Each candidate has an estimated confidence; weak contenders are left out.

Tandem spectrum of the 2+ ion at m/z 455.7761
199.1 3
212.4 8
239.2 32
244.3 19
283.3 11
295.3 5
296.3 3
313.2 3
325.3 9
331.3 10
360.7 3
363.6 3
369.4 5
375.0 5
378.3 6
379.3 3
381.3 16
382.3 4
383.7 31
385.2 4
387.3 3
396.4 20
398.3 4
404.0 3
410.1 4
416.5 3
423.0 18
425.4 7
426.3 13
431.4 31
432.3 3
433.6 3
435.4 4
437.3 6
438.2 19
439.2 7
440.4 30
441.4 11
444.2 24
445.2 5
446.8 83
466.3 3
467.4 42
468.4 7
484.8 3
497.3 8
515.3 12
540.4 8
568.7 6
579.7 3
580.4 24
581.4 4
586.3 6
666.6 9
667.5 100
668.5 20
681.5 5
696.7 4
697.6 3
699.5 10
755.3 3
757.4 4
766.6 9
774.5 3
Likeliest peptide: unknown

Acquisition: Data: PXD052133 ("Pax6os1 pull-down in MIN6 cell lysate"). The biological source of the sample is Mus musculus. RNA pull-down to identify proteins binding the lncRNA Pax6os1 in the mouse insulinoma beta cell line MIN6. In vitro transcribed aptamer-tagged Pax6os1 or a control Slc16a1 3' UTR RNA was incubated with heavy or light SILAC-labelled MIN6 lysates respectively, and the eluates were mixed and analysed in two replicate sets. Experimental condition: strain: MIN6; material: cell lysate; treatment: RNA pull-down; bait: Pax6os1 (heavy) mixed with Slc16a1 3' UTR control (light). Protease used: trypsin. Instrument used: Orbitrap Fusion. Fragmentation used: CID. Fragments were measured at unit resolution, so match them within 0.5 m/z.